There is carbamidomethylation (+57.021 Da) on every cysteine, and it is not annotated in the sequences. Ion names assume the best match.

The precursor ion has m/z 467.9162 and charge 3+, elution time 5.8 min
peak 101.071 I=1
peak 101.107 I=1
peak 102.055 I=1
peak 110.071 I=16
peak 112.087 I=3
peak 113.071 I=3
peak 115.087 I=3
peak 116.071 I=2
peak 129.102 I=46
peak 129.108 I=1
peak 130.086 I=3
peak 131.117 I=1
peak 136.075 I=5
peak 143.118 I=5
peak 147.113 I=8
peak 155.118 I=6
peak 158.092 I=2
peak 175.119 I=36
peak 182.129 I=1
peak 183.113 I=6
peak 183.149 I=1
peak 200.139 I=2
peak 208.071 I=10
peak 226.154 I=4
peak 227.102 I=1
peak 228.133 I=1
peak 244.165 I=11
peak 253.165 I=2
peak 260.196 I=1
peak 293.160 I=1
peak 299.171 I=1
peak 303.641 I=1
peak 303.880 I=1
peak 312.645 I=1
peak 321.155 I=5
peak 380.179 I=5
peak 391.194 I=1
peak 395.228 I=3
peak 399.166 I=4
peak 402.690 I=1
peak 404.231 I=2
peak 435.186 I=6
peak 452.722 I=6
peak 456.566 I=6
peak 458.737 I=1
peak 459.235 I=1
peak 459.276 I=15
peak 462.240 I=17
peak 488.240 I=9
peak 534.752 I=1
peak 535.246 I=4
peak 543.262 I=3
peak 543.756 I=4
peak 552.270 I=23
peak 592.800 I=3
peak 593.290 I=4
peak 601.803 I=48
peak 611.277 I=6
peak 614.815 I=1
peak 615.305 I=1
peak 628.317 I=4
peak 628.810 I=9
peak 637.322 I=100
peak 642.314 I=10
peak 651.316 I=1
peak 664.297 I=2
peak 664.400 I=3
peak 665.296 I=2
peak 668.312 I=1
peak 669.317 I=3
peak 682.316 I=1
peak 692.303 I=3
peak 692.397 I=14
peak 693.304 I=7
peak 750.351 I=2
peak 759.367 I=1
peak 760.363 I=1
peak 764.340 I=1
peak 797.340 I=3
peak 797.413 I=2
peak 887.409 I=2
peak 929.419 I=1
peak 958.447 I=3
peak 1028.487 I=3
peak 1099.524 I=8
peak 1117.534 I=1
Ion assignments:
101.07,immonium Q
101.11,a1
110.07,immonium H
112.09,immonium R-NH3
136.08,immonium Y
158.09,y1-NH3
175.12,y1
182.13,b2-H2O
183.11,b2-NH3
200.14,b2
228.13,internal VQ
299.17,internal AVQ
391.19,y3
452.72,y7^2
462.24,precursor-NH3^3
488.24,y8^2
543.26,y9-H2O^2
543.76,y9-NH3^2
552.27,y9^2
592.80,y10-H2O^2
593.29,y10-NH3^2
601.80,y10^2
611.28,y5
628.32,y11-H2O^2
628.81,y11-NH3^2
637.32,y11^2
750.35,y6-NH3
887.41,y7-NH3
958.45,y8-NH3
Sequence: KAVQAHRGYTDR
How sure: confident
Modified residues: none
Formula: C59H96N22O18
Calculated mass: 1400.7273 Da
Source protein: Carnitine O-acetyltransferase (CRAT, P43155)
Residues: 498-509
Taxon: Homo sapiens
Observed mass: 1400.727 Da
Residues whose order the peaks leave open: H6-R7, G8-Y9, T10-D11

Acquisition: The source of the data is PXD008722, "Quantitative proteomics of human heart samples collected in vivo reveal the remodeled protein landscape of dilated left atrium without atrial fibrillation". Sample from Homo sapiens. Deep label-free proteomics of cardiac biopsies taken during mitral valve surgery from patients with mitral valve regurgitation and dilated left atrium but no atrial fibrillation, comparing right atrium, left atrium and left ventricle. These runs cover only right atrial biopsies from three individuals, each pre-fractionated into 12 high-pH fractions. Sample conditions: material: right atrium biopsy; clinical group: mitral valve regurgitation; fraction: 4. The protease here was trypsin. MS instrument: Q Exactive | fragmentation: HCD.